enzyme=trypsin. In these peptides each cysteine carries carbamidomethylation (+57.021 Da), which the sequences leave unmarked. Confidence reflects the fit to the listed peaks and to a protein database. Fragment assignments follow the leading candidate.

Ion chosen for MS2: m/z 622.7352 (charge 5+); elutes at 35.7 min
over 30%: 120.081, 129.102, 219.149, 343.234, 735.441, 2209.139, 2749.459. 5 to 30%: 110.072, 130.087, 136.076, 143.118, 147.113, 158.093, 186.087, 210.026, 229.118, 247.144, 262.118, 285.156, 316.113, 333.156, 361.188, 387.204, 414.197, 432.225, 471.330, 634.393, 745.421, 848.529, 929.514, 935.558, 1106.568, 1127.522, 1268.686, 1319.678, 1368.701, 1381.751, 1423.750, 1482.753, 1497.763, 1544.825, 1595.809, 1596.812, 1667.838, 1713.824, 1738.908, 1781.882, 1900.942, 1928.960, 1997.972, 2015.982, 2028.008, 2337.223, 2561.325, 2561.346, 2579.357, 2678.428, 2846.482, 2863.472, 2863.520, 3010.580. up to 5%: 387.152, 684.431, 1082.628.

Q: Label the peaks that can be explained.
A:
ion	m/z
y1 +K	147.11
y3 +PV	343.23
y4 +K	471.33
y5 +Y	634.39
y6 +T	735.44
y7 +I	848.53
y8 +S	935.56
y9 +F	1082.63
y11 +GE	1268.69
y13 +YL	1544.83
y15 +GH	1738.91
y19	2209.14
y20 +K	2337.22
y22 +EI	2579.36
y23 +V	2678.43
y24 +A	2749.46
y25 +N	2863.52
y26 +F	3010.58
b2 +VF	247.14
b3 +N	361.19
b4 +A	432.23
y1-H2O	129.10
y1-NH3	130.09
y22-H2O	2561.35
b25-H2O	2846.48
a2	219.15
internal NA-CO	158.09
internal NA	186.09
internal VE	229.12
internal FN	262.12
internal NAV	285.16
internal FNA	333.16
internal NAVE	414.20
imm(H)	110.07
imm(F)	120.08
imm(Y)	136.08

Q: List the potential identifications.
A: VFNAVEIKPEMIGHYLGEFSITYKPVK
Posterior probability: 99%

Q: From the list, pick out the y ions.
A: y1, y3, y4, y5, y6, y7, y8, y9, y11, y13, y15, y19, y20, y22, y23, y24, y25 and y26.

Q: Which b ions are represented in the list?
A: b2, b3 and b4.

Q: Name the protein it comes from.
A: Ribosomal protein S19, putative (ACA1_067910, L8HD98), residues 68 to 94.

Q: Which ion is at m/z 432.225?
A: m/z 432.225: b4, the first 4 residues (VFNA), charge 1+.